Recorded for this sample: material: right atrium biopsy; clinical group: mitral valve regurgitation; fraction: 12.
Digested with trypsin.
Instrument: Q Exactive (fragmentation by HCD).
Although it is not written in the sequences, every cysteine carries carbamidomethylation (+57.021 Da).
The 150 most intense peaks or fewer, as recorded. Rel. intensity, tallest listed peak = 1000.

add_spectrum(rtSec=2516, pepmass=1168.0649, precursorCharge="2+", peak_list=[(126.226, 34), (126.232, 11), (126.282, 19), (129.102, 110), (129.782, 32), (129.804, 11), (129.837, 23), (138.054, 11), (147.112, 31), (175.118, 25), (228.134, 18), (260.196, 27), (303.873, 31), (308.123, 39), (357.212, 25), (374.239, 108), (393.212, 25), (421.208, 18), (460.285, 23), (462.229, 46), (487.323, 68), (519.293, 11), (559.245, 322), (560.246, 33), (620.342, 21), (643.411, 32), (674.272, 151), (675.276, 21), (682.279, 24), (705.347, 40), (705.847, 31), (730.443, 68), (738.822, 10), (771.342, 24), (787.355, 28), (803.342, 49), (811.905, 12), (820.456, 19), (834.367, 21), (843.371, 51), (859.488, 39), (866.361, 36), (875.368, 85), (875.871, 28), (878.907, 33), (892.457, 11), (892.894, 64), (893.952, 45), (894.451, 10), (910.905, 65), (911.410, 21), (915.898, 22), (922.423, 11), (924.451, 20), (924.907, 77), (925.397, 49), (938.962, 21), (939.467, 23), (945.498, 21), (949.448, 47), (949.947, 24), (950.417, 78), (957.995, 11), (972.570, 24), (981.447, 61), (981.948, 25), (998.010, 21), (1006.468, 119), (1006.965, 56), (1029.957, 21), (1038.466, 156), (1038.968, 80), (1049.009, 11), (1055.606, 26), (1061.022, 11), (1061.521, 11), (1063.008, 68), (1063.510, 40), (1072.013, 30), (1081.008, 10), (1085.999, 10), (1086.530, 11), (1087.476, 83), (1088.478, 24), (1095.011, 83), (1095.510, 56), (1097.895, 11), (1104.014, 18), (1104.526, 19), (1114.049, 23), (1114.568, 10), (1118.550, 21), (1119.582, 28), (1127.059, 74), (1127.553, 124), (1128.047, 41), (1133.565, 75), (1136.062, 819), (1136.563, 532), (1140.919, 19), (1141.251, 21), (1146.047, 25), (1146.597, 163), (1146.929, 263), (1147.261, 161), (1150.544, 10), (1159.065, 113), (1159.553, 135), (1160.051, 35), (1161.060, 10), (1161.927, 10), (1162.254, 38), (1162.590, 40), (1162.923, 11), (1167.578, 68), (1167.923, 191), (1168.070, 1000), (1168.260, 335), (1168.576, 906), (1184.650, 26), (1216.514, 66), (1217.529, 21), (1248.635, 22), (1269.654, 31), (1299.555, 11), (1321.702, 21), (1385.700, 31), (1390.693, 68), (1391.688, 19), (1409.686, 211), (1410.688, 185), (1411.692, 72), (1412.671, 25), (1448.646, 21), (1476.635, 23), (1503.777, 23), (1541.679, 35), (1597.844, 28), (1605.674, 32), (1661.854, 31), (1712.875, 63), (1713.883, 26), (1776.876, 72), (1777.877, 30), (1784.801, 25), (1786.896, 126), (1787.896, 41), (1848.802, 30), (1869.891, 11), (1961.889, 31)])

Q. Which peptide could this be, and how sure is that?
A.
  TREGN(deam)DLYHEM(ox)IESGVINLK (secure, 98%)

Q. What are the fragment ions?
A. y1 = 147.112, y2 = 260.196, y3 = 374.239, y4 = 487.323, y6 = 643.411, y7 = 730.443, y8 = 859.488, y9 = 972.570, y11 = 1248.635, y12 = 1385.700, y14 = 1661.854, y15 = 1776.876, b5 = 559.245, b6 = 674.272, b7 = 787.355, b8 = 950.417, b9 = 1087.476, b10 = 1216.514, b11^2+ = 682.279, b12 = 1476.635, b12^2+ = 738.822, b13 = 1605.674, b13^2+ = 803.342, b15^2+ = 875.368, b16 = 1848.802, b16^2+ = 924.907, b17 = 1961.889, b17^2+ = 981.447, b18^2+ = 1038.466, b19^2+ = 1095.011, y1-H2O = 129.102, y3-NH3 = 357.212, y10-CH4SO = 1055.606, y11-CH4SO = 1184.650, y12-CH4SO = 1321.702, y14-CH4SO = 1597.844, y15-CH4SO = 1712.875, b11-CH4SO = 1299.555, b13-CH4SO = 1541.679, b15-H2O^2+ = 866.361, b16-CH4SO = 1784.801, b16-H2O^2+ = 915.898, b18-NH3^2+ = 1029.957, b19-H2O^2+ = 1085.999, a8 = 922.423, a12 = 1448.646, parent-CH4SO^2+ = 1136.062, parent-H2O^2+ = 1159.065, b5 iso1 = 560.246, b6 iso1 = 675.276, b15^2+ iso1 = 875.871, b17^2+ iso1 = 981.948, b18^2+ iso1 = 1038.968, b9 iso1 = 1088.478, b19^2+ iso1 = 1095.510, parent-CH4SO^2+ iso1 = 1136.563, y15-CH4SO iso1 = 1713.883, y15 iso1 = 1777.877